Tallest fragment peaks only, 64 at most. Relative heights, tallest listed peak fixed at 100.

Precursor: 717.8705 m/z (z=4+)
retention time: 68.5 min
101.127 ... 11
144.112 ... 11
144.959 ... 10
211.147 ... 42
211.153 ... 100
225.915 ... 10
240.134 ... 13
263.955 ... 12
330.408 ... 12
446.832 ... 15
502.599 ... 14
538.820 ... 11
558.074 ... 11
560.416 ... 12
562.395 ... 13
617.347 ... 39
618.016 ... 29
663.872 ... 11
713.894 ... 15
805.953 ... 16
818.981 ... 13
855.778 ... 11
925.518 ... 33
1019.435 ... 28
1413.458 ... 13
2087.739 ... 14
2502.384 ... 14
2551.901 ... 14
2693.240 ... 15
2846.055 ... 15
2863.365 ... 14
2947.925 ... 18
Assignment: YPFM[Oxidation]M[Oxidation]FGLPAAALAIYHEAKPQNKK
Reliability: 0.60
Measured neutral mass: 2867.453 Da
Peak labels: 713.894 y12++, 805.953 y14++, 925.518 y17++, 617.347 y17+++, 1019.435 b8, 240.134 int PAA

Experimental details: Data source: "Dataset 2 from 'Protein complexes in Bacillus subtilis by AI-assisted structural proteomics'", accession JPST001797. The sample material stems from Bacillus subtilis subsp. subtilis str. 168. Conditions of this sample: strain: 168; material: cell debris (insoluble fraction); treatment: in-cell crosslinking with DSSO; fraction: SCX 14. Enzymatic digestion was performed using trypsin. The experiment used Q Exactive HF as its mass spectrometer.